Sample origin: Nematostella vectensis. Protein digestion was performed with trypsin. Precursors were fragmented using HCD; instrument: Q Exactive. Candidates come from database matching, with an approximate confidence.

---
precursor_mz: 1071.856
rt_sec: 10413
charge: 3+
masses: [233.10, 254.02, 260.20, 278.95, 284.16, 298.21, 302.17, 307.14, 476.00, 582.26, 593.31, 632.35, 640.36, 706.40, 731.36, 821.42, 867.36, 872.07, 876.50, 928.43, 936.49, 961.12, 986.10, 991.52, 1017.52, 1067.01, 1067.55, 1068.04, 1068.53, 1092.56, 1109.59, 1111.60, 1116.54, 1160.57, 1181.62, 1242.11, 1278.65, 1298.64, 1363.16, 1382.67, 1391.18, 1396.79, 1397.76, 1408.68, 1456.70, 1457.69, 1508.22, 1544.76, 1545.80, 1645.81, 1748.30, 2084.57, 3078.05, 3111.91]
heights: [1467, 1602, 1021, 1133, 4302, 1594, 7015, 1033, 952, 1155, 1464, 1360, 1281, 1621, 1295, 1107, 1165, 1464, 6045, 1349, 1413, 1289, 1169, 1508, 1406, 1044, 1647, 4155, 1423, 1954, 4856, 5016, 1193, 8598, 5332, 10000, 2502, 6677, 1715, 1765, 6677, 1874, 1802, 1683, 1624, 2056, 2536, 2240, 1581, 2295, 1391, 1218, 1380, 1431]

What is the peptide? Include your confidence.
SITMGQLYGEFDLLTHEWTDGILSSMIR, confident

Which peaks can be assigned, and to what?
- int(TM), 233.10
- b(3)-H2O, 284.16
- b(3), 302.17
- y(5), 593.31
- y(6), 706.40
- b(7), 731.36
- y(8), 876.50
- y(16)^2+, 936.49
- y(9), 991.52
- y(18)^2+, 1067.55
- y(10), 1092.56
- y(20)^2+, 1160.57
- y(21)^2+, 1242.11
- y(11), 1278.65
- y(22)^2+, 1298.64
- y(24)-NH3^2+, 1382.67
- y(24)^2+, 1391.18
- y(25)^2+, 1456.70
- y(13), 1544.76
- y(14), 1645.81

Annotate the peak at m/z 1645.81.
Identity of m/z 1645.81: y(14) - the last 14 residues (THEWTDGILSSMIR), charge 1+.